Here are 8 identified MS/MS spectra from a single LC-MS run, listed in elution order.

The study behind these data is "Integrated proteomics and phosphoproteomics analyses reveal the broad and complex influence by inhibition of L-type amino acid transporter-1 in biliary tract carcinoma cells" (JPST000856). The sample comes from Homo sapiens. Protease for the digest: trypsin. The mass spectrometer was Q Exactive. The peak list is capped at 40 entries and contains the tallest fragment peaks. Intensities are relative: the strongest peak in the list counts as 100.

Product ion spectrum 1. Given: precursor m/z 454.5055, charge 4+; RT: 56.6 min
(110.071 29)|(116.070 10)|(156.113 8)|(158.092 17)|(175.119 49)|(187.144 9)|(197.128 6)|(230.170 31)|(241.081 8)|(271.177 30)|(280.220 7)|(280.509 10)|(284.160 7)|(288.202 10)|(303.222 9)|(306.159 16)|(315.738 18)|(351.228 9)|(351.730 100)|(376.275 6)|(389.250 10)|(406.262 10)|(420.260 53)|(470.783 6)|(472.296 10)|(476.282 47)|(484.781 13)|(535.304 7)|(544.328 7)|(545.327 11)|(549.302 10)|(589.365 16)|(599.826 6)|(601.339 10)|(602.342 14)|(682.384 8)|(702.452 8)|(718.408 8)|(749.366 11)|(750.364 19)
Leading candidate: [+229.1629]-K[+229.1629]N[+0.9840]HEEEISTLR
Chance of being right: 99%
Runners-up: none found
Annotation:
(110.071 29) <imm(H)>|(116.070 10) <unassigned>|(156.113 8) <unassigned>|(158.092 17) <y1-NH3>|(175.119 49) <y1>|(187.144 9) <unassigned>|(197.128 6) <unassigned>|(230.170 31) <whole tag>|(241.081 8) <unassigned>|(271.177 30) <y2-NH3>|(280.220 7) <unassigned>|(280.509 10) <b3^3>|(284.160 7) <unassigned>|(288.202 10) <y2>|(303.222 9) <unassigned>|(306.159 16) <unassigned>|(315.738 18) <unassigned>|(351.228 9) <unassigned>|(351.730 100) <b2^2>|(376.275 6) <unassigned>|(389.250 10) <y3>|(406.262 10) <unassigned>|(420.260 53) <b3^2>|(470.783 6) <unassigned>|(472.296 10) <unassigned>|(476.282 47) <y4>|(484.781 13) <b4^2>|(535.304 7) <unassigned>|(544.328 7) <unassigned>|(545.327 11) <unassigned>|(549.302 10) <b5^2>|(589.365 16) <y5>|(599.826 6) <unassigned>|(601.339 10) <unassigned>|(602.342 14) <unassigned>|(682.384 8) <unassigned>|(702.452 8) <b2>|(718.408 8) <y6>|(749.366 11) <unassigned>|(750.364 19) <unassigned>

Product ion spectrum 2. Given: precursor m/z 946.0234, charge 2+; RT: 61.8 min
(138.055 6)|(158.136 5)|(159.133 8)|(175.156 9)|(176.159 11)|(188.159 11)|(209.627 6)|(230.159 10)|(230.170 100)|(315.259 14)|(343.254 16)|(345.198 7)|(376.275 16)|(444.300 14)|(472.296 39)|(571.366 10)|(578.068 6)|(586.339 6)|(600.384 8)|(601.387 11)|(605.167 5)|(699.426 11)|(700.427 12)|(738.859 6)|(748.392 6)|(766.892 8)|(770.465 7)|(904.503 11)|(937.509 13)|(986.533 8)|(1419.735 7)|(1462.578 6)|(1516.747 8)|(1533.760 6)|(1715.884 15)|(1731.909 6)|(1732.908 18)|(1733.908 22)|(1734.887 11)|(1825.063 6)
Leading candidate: [+229.1629]-LEVQATDREENK[+229.1629] selected as M+1
Chance of being right: 99%
Runners-up: none found
Annotation:
(138.055 6) <unassigned>|(158.136 5) <unassigned>|(159.133 8) <unassigned>|(175.156 9) <unassigned>|(176.159 11) <unassigned>|(188.159 11) <unassigned>|(209.627 6) <unassigned>|(230.159 10) <unassigned>|(230.170 100) <whole tag>|(315.259 14) <a1>|(343.254 16) <b1>|(345.198 7) <unassigned>|(376.275 16) <y1>|(444.300 14) <a2>|(472.296 39) <b2>|(571.366 10) <b3>|(578.068 6) <unassigned>|(586.339 6) <unassigned>|(600.384 8) <unassigned>|(601.387 11) <unassigned>|(605.167 5) <unassigned>|(699.426 11) <b4>|(700.427 12) <b4 isotope>|(738.859 6) <unassigned>|(748.392 6) <unassigned>|(766.892 8) <unassigned>|(770.465 7) <b5>|(904.503 11) <y5>|(937.509 13) <unassigned>|(986.533 8) <b7>|(1419.735 7) <unassigned>|(1462.578 6) <unassigned>|(1516.747 8) <unassigned>|(1533.760 6) <unassigned>|(1715.884 15) <unassigned>|(1731.909 6) <unassigned>|(1732.908 18) <unassigned>|(1733.908 22) <unassigned>|(1734.887 11) <unassigned>|(1825.063 6) <unassigned>

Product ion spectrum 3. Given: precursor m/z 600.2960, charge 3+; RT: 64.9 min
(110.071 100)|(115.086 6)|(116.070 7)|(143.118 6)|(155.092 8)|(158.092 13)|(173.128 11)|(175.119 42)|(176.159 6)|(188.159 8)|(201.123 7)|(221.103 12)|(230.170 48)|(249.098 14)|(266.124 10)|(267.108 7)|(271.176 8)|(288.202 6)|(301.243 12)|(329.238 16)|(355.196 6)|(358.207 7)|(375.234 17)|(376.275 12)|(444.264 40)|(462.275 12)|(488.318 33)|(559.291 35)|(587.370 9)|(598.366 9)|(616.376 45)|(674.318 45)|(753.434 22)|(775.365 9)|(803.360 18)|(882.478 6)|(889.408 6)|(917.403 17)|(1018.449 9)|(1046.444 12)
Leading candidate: [+229.1629]-VDN[+0.9840]DENEHQLSLR
Chance of being right: 99%
Runners-up: none found
Annotation:
(110.071 100) <imm(H)>|(115.086 6) <unassigned>|(116.070 7) <unassigned>|(143.118 6) <unassigned>|(155.092 8) <unassigned>|(158.092 13) <y1-NH3>|(173.128 11) <internal LS-CO>|(175.119 42) <y1>|(176.159 6) <unassigned>|(188.159 8) <unassigned>|(201.123 7) <internal LS>|(221.103 12) <unassigned>|(230.170 48) <whole tag>|(249.098 14) <internal EH-H2O>|(266.124 10) <internal HQ>|(267.108 7) <internal EH>|(271.176 8) <y2-NH3>|(288.202 6) <y2>|(301.243 12) <a1>|(329.238 16) <b1>|(355.196 6) <unassigned>|(358.207 7) <y3-NH3>|(375.234 17) <y3>|(376.275 12) <unassigned>|(444.264 40) <b2>|(462.275 12) <unassigned>|(488.318 33) <y4>|(559.291 35) <b3>|(587.370 9) <unassigned>|(598.366 9) <y5-H2O>|(616.376 45) <y5>|(674.318 45) <b4>|(753.434 22) <y6>|(775.365 9) <a5>|(803.360 18) <b5>|(882.478 6) <y7>|(889.408 6) <a6>|(917.403 17) <b6>|(1018.449 9) <a7>|(1046.444 12) <b7>

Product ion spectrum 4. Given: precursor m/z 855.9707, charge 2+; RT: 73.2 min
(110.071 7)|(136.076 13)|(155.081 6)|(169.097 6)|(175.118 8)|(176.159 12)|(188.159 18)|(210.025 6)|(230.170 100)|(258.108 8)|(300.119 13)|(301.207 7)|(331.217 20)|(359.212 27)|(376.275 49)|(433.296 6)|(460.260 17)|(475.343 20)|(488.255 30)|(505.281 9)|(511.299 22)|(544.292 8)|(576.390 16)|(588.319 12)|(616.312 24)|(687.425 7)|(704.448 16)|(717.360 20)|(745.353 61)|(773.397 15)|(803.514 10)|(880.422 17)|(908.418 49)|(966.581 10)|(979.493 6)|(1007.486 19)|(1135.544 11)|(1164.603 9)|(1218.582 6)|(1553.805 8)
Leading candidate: [+229.1629]-EEQEYVQTVK[+229.1629]
Chance of being right: 99%
Runners-up: none found
Annotation:
(110.071 7) <unassigned>|(136.076 13) <imm(Y)>|(155.081 6) <unassigned>|(169.097 6) <unassigned>|(175.118 8) <unassigned>|(176.159 12) <unassigned>|(188.159 18) <unassigned>|(210.025 6) <unassigned>|(230.170 100) <whole tag>|(258.108 8) <internal EQ>|(300.119 13) <unassigned>|(301.207 7) <unassigned>|(331.217 20) <a1>|(359.212 27) <b1>|(376.275 49) <y1>|(433.296 6) <unassigned>|(460.260 17) <a2>|(475.343 20) <y2>|(488.255 30) <b2>|(505.281 9) <unassigned>|(511.299 22) <unassigned>|(544.292 8) <unassigned>|(576.390 16) <y3>|(588.319 12) <a3>|(616.312 24) <b3>|(687.425 7) <y4-NH3>|(704.448 16) <y4>|(717.360 20) <a4>|(745.353 61) <b4>|(773.397 15) <unassigned>|(803.514 10) <y5>|(880.422 17) <a5>|(908.418 49) <b5>|(966.581 10) <y6>|(979.493 6) <a6>|(1007.486 19) <b6>|(1135.544 11) <b7>|(1164.603 9) <unassigned>|(1218.582 6) <b8-H2O>|(1553.805 8) <unassigned>

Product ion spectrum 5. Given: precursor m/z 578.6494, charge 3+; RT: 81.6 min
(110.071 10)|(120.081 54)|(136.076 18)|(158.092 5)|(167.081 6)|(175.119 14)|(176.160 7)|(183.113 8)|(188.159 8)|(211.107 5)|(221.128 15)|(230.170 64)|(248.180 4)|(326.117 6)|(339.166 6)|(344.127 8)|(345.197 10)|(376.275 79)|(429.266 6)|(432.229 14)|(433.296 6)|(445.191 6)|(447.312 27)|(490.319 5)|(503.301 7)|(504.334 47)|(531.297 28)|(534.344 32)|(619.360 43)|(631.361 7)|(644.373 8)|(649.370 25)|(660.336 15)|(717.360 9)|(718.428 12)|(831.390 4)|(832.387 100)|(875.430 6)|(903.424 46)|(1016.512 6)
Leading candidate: [+229.1629]-DSVEGDALVN[+0.9840]GAK[+229.1629]
Chance of being right: 90%
Runners-up: none found
Annotation:
(110.071 10) <unassigned>|(120.081 54) <unassigned>|(136.076 18) <unassigned>|(158.092 5) <unassigned>|(167.081 6) <unassigned>|(175.119 14) <unassigned>|(176.160 7) <unassigned>|(183.113 8) <unassigned>|(188.159 8) <unassigned>|(211.107 5) <unassigned>|(221.128 15) <unassigned>|(230.170 64) <whole tag>|(248.180 4) <unassigned>|(326.117 6) <unassigned>|(339.166 6) <unassigned>|(344.127 8) <unassigned>|(345.197 10) <b1>|(376.275 79) <y1>|(429.266 6) <unassigned>|(432.229 14) <b2>|(433.296 6) <unassigned>|(445.191 6) <unassigned>|(447.312 27) <y2>|(490.319 5) <unassigned>|(503.301 7) <a3>|(504.334 47) <y3>|(531.297 28) <b3>|(534.344 32) <unassigned>|(619.360 43) <y4>|(631.361 7) <unassigned>|(644.373 8) <unassigned>|(649.370 25) <unassigned>|(660.336 15) <b4>|(717.360 9) <b5>|(718.428 12) <y5>|(831.390 4) <unassigned>|(832.387 100) <b6>|(875.430 6) <a7>|(903.424 46) <b7>|(1016.512 6) <b8>

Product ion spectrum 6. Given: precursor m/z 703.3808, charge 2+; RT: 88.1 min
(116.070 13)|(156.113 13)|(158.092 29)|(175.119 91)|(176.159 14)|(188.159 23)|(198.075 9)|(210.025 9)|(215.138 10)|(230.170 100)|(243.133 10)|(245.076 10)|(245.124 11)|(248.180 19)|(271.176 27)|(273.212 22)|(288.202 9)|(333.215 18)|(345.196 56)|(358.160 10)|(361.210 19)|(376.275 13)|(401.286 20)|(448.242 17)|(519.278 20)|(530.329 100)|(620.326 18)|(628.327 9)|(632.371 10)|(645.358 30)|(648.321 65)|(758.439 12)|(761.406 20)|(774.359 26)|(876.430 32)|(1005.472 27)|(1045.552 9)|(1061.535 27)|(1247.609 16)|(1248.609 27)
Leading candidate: [+229.1629]-MSAEIN[+0.9840]EIIR
Chance of being right: 99%
Runners-up: none found
Annotation:
(116.070 13) <unassigned>|(156.113 13) <unassigned>|(158.092 29) <y1-NH3>|(175.119 91) <y1>|(176.159 14) <unassigned>|(188.159 23) <unassigned>|(198.075 9) <unassigned>|(210.025 9) <unassigned>|(215.138 10) <internal EI-CO>|(230.170 100) <whole tag>|(243.133 10) <internal EI>|(245.076 10) <internal N[+0.9840]E>|(245.124 11) <unassigned>|(248.180 19) <unassigned>|(271.176 27) <y2-NH3>|(273.212 22) <unassigned>|(288.202 9) <y2>|(333.215 18) <a1>|(345.196 56) <unassigned>|(358.160 10) <internal EIN[+0.9840]>|(361.210 19) <b1>|(376.275 13) <unassigned>|(401.286 20) <y3>|(448.242 17) <b2>|(519.278 20) <b3>|(530.329 100) <y4>|(620.326 18) <a4>|(628.327 9) <y5-NH3>|(632.371 10) <unassigned>|(645.358 30) <y5>|(648.321 65) <b4>|(758.439 12) <y6>|(761.406 20) <b5>|(774.359 26) <unassigned>|(876.430 32) <b6>|(1005.472 27) <b7>|(1045.552 9) <y9>|(1061.535 27) <unassigned>|(1247.609 16) <unassigned>|(1248.609 27) <unassigned>

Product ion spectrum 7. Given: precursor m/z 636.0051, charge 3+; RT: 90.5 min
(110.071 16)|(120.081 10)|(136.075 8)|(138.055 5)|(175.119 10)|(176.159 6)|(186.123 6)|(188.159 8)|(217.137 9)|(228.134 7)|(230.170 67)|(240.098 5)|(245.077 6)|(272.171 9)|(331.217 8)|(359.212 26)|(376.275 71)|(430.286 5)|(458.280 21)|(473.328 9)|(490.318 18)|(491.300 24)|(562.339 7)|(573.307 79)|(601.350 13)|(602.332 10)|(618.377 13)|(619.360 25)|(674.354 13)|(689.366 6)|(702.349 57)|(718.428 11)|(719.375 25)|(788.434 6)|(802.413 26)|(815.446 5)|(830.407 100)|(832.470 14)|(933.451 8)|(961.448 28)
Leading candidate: [+229.1629]-EVDEQMLNVQN[+0.9840]K[+229.1629]
Chance of being right: 90%
Runners-up: [+229.1629]-EVDEQMLNVQ[+0.9840]NK[+229.1629] [5%]
Annotation (first sequence):
(110.071 16) <unassigned>|(120.081 10) <unassigned>|(136.075 8) <unassigned>|(138.055 5) <unassigned>|(175.119 10) <unassigned>|(176.159 6) <unassigned>|(186.123 6) <unassigned>|(188.159 8) <unassigned>|(217.137 9) <unassigned>|(228.134 7) <internal LN>|(230.170 67) <whole tag>|(240.098 5) <unassigned>|(245.077 6) <internal DE>|(272.171 9) <unassigned>|(331.217 8) <a1>|(359.212 26) <b1>|(376.275 71) <y1>|(430.286 5) <a2>|(458.280 21) <b2>|(473.328 9) <unassigned>|(490.318 18) <unassigned>|(491.300 24) <y2>|(562.339 7) <unassigned>|(573.307 79) <b3>|(601.350 13) <y3-H2O>|(602.332 10) <y3-NH3>|(618.377 13) <unassigned>|(619.360 25) <y3>|(674.354 13) <a4>|(689.366 6) <unassigned>|(702.349 57) <b4>|(718.428 11) <y4>|(719.375 25) <unassigned>|(788.434 6) <unassigned>|(802.413 26) <a5>|(815.446 5) <y5-NH3>|(830.407 100) <b5>|(832.470 14) <y5>|(933.451 8) <a6>|(961.448 28) <b6>

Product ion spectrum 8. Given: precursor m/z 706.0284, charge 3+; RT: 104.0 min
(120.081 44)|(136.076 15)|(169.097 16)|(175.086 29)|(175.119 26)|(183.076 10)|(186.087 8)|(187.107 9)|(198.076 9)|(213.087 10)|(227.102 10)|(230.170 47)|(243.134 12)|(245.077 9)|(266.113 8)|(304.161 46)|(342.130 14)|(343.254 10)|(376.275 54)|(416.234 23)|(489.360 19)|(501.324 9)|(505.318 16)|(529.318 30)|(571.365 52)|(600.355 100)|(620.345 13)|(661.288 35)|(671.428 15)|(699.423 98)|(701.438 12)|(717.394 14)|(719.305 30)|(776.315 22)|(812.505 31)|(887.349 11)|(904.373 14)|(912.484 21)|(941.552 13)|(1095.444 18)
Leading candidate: [+229.1629]-GEIAVLEATVQN[+0.9840]NQDER
Chance of being right: 95%
Runners-up: none found
Annotation:
(120.081 44) <unassigned>|(136.076 15) <unassigned>|(169.097 16) <unassigned>|(175.086 29) <unassigned>|(175.119 26) <y1>|(183.076 10) <unassigned>|(186.087 8) <unassigned>|(187.107 9) <unassigned>|(198.076 9) <unassigned>|(213.087 10) <unassigned>|(227.102 10) <unassigned>|(230.170 47) <whole tag>|(243.134 12) <internal EI>|(245.077 9) <internal DE>|(266.113 8) <unassigned>|(304.161 46) <y2>|(342.130 14) <unassigned>|(343.254 10) <unassigned>|(376.275 54) <unassigned>|(416.234 23) <b2>|(489.360 19) <unassigned>|(501.324 9) <a3>|(505.318 16) <unassigned>|(529.318 30) <b3>|(571.365 52) <unassigned>|(600.355 100) <b4>|(620.345 13) <unassigned>|(661.288 35) <y5>|(671.428 15) <a5>|(699.423 98) <b5>|(701.438 12) <unassigned>|(717.394 14) <unassigned>|(719.305 30) <unassigned>|(776.315 22) <y6>|(812.505 31) <b6>|(887.349 11) <y7-NH3>|(904.373 14) <y7>|(912.484 21) <unassigned>|(941.552 13) <b7>|(1095.444 18) <unassigned>